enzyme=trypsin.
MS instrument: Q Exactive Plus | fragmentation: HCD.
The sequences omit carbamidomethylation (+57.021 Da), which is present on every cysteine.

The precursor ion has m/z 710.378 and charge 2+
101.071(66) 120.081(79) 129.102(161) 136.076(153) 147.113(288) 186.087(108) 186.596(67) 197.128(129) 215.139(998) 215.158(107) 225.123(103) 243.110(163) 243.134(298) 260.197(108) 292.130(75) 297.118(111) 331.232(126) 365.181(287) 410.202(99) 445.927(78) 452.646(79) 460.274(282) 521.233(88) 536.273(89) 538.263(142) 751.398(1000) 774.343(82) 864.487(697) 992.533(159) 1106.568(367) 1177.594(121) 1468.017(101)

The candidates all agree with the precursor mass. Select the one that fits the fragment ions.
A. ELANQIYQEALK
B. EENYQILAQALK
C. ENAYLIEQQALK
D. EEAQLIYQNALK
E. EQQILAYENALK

A fits best. Matched b and y ion counts: 9 for A, 3 for B, 3 for C, 3 for D and 3 for E.

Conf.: 99%
Peak assignments: 751.398 = y6; 215.139 = a2; 864.487 = y7; 1106.568 = y9; 243.134 = b2; 147.113 = y1; 460.274 = y4; 243.110 = int NQ; 129.102 = y1-H2O; 992.533 = y8; 136.076 = immonium Y; 538.263 = b5-H2O; 331.232 = y3; 260.197 = y2; 186.087 = int AN; 225.123 = b2-H2O; 410.202 = b4-H2O; 292.130 = int YQ; 101.071 = immonium Q